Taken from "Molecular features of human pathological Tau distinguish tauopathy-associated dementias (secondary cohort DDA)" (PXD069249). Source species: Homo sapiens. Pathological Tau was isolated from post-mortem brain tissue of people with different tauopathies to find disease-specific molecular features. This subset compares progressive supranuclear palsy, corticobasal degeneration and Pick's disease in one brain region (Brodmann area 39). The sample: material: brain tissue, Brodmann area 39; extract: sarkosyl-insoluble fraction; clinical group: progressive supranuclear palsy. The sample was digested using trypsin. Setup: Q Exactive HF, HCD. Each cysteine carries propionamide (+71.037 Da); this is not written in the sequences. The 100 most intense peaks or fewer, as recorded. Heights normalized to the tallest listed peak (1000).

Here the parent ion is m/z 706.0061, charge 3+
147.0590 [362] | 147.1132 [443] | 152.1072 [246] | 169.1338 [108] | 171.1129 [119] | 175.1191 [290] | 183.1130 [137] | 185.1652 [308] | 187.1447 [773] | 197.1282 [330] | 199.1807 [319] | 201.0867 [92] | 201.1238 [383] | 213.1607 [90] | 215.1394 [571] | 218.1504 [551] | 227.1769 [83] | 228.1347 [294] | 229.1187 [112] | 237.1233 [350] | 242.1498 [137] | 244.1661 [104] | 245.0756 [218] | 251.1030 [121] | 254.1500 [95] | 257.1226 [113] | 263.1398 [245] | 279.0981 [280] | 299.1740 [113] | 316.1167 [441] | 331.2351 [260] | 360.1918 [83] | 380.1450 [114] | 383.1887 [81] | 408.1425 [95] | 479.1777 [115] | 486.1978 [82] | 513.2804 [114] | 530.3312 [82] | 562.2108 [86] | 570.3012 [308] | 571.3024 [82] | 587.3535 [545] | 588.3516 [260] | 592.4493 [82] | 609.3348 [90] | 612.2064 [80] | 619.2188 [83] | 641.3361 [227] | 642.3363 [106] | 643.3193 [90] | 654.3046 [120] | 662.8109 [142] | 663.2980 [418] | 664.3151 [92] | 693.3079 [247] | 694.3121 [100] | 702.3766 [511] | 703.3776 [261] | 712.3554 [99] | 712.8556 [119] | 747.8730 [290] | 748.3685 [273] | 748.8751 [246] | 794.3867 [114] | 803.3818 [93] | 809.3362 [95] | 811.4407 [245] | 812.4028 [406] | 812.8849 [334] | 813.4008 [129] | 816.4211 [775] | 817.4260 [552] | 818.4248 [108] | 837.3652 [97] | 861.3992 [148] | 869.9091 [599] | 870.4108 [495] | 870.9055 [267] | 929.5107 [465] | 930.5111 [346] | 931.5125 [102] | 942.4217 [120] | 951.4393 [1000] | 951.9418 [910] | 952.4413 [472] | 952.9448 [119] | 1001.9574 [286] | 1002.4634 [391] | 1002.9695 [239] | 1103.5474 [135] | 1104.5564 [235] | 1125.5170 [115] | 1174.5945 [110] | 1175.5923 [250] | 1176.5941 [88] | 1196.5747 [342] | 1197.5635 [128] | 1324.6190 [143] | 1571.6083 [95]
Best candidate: no confident match